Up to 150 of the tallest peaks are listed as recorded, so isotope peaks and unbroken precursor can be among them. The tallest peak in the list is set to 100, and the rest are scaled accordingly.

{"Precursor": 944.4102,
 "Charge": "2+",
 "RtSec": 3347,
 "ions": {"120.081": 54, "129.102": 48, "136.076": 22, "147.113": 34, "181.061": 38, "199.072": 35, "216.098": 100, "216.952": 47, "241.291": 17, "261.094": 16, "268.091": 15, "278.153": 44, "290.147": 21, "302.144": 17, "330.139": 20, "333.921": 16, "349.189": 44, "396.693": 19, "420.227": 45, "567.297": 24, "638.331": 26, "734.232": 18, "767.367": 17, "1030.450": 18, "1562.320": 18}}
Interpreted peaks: 147.113 [y1 +K], 278.153 [y2 +M], 349.189 [y3 +A], 420.227 [y4 +A], 567.297 [y5 +F], 638.331 [y6 +A], 767.367 [y7 +E], 216.098 [b2 +SQ], 129.102 [y1-H2O], 199.072 [b2-NH3], 290.147 [internal AFA], 330.139 [internal SQN], 120.081 [immonium F]
Rank 1: SQSQNANDFEEAFAAMK (0.99)
Mods: none | Monoisotopic mass: 1886.8105 Da | Backbone bonds with an ion: 8 of 16 | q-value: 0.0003 | Neutral mass: 1886.806 Da | Order taken from the database: S1-Q2, S3-E10

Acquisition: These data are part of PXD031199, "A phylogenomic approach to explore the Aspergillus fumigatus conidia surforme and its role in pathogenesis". Sample details: material: conidial surface peptides (trypsin shaving); medium: potato dextrose agar. Digestion of the proteins employed trypsin. Data acquired on Q Exactive HF.